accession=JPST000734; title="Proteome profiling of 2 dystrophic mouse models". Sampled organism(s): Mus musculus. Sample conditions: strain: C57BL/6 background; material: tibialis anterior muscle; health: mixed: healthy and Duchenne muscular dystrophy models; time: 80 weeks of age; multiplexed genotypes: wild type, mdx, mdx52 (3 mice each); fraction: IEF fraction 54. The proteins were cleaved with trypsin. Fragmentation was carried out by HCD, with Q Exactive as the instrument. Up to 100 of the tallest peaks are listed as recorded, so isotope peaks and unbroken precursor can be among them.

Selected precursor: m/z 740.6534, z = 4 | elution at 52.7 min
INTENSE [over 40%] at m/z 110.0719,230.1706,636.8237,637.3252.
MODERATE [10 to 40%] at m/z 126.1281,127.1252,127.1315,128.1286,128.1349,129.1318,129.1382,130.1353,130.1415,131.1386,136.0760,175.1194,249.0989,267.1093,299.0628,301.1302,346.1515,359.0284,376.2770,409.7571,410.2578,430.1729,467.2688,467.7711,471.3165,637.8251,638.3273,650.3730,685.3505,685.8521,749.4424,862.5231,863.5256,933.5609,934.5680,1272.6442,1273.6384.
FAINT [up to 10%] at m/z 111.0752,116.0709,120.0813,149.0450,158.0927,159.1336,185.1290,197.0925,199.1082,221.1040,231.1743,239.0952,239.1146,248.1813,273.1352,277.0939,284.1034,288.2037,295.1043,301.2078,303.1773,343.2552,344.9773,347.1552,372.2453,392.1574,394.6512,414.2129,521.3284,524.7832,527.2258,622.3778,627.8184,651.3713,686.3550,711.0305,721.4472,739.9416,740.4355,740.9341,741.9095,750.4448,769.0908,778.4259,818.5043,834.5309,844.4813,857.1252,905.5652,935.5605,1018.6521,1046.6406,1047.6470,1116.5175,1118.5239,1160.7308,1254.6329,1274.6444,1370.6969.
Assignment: K[TMT6plex]YEVLALLYHEPPEDDK[TMT6plex]ASQR, firm, 98%
Chemical formula: C128[13C]8H213N31[15N]2O40 | Error: -0.4 ppm | Intensity explained: 56% | Bonds covered: 11 of 20 | Order not shown by the fragments: K1-Y2, L8-E14, K17-S19
Assigned peaks:
110.0719 immonium H
111.0752 immonium H isotope
126.1281 tag reporter
127.1252 tag reporter
127.1315 tag reporter
128.1286 tag reporter
128.1349 tag reporter
129.1318 tag reporter
129.1382 tag reporter
130.1353 tag reporter
130.1415 tag reporter
131.1386 tag reporter
136.0760 immonium Y
158.0927 y1-NH3
175.1194 y1
230.1706 intact tag
231.1743 intact tag isotope
303.1773 y2
409.7571 y5(2+)
410.2578 y5(2+) isotope
414.2129 int LYH
430.1729 int YHE
467.2688 y6(2+)
467.7711 y6(2+) isotope
521.3284 b2
524.7832 y7(2+)
527.2258 int YHEP
622.3778 a3
650.3730 b3
651.3713 b3 isotope
721.4472 a4
749.4424 b4
750.4448 b4 isotope
818.5043 y5
834.5309 a5
862.5231 b5
863.5256 b5 isotope
905.5652 a6
933.5609 b6
934.5680 b6 isotope
1018.6521 a7
1046.6406 b7
1047.6470 b7 isotope